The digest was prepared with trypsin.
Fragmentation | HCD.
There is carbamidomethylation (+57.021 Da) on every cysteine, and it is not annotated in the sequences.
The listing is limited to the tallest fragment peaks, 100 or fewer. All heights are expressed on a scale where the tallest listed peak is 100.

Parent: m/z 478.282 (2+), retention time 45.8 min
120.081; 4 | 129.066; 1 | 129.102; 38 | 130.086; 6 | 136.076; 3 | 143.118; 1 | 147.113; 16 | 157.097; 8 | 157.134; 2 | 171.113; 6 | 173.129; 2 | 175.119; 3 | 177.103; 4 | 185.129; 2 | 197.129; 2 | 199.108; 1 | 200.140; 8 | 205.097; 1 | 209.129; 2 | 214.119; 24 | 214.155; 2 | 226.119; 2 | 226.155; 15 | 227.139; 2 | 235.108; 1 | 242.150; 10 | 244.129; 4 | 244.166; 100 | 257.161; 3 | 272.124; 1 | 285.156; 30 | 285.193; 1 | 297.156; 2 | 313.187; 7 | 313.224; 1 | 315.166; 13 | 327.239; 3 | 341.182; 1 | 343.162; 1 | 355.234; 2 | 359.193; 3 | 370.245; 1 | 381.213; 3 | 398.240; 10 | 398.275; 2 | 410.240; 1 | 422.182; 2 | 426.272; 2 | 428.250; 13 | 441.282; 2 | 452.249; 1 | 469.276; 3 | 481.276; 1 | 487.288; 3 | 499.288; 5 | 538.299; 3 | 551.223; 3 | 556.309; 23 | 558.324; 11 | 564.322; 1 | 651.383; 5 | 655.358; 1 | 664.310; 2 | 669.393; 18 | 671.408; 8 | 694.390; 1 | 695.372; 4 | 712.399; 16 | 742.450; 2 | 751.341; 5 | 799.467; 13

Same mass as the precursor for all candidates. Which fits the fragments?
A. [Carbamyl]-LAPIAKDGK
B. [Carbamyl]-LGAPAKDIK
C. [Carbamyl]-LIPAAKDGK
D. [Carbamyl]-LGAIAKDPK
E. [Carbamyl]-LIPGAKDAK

Choice D, [Carbamyl]-LGAIAKDPK.

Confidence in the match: confident
Marked peaks:
m/z 244.166: y2
m/z 129.102: a1
m/z 285.156: b3
m/z 214.119: b2
m/z 147.113: y1
m/z 712.399: b7
m/z 226.155: y2-H2O
m/z 799.467: y8
m/z 315.166: int AKD
m/z 428.250: int IAKD
m/z 558.324: y5
m/z 398.240: b4
m/z 242.150: int GAI
m/z 200.140: int AK
m/z 157.097: b1
m/z 671.408: y6
m/z 313.187: int GAIA
m/z 130.086: y1-NH3
m/z 695.372: b7-NH3
m/z 244.129: int KD
m/z 487.288: y4
m/z 359.193: y3
m/z 257.161: a3
m/z 469.276: b5
m/z 742.450: y7
m/z 157.134: int AI-CO
m/z 227.139: y2-NH3
m/z 441.282: a5
m/z 185.129: int AI
m/z 313.224: int IAK
m/z 129.066: int GA
m/z 370.245: a4
m/z 341.182: y3-H2O
m/z 694.390: b7-H2O